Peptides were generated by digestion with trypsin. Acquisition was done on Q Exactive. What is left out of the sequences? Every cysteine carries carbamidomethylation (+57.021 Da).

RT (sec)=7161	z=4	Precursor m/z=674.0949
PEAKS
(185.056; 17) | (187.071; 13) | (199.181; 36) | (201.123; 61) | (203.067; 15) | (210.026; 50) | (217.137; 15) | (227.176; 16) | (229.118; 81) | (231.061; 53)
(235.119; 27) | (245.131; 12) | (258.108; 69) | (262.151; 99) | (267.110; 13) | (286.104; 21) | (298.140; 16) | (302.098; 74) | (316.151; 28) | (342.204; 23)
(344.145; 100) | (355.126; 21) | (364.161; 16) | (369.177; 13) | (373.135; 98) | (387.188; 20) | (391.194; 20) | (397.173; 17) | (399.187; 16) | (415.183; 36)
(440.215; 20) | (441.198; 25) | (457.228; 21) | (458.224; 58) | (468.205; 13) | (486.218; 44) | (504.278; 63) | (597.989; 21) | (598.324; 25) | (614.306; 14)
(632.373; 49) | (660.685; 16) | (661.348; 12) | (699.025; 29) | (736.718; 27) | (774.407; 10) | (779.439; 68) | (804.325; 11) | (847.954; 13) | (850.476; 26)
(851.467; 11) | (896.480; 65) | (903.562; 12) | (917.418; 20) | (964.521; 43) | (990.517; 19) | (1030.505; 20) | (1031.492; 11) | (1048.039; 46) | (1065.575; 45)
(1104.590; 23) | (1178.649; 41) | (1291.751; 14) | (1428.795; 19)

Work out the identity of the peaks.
{"262.151": "y(2)", "391.194": "y(3)", "504.278": "y(4)", "632.373": "y(5)", "779.439": "y(6)", "850.476": "y(7)", "964.521": "y(8)", "1065.575": "y(9)", "1178.649": "y(10)", "1291.751": "y(11)", "1428.795": "y(12)", "847.954": "y(14)++", "896.480": "y(15)++", "597.989": "y(15)+++", "990.517": "y(17)++", "660.685": "y(17)+++", "1048.039": "y(18)++", "699.025": "y(18)+++", "1104.590": "y(19)++", "736.718": "y(19)+++", "774.407": "y(20)+++", "258.108": "b(3)", "373.135": "b(4)", "486.218": "b(5)", "468.205": "b(13)+++", "1031.492": "b(19)++", "355.126": "b(4)-H2O", "458.224": "a(5)", "185.056": "internal DS-H2O", "187.071": "internal AD", "199.181": "internal LL-CO", "201.123": "internal DL-CO", "203.067": "internal DS", "227.176": "internal LL", "229.118": "internal DL", "231.061": "internal DD", "235.119": "internal PH", "267.110": "internal HE", "298.140": "internal LDS-H2O", "302.098": "internal ADD", "316.151": "internal LDS", "342.204": "internal DLL", "344.145": "internal DDL", "364.161": "internal PHE", "415.183": "internal ADDL", "457.228": "internal DDLL", "614.306": "internal PHEHL", "598.324": "y(15)+++ iso1"}

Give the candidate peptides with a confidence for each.
* AADDLLDSTPHEHLLTNAFKLESR (prob. 99%)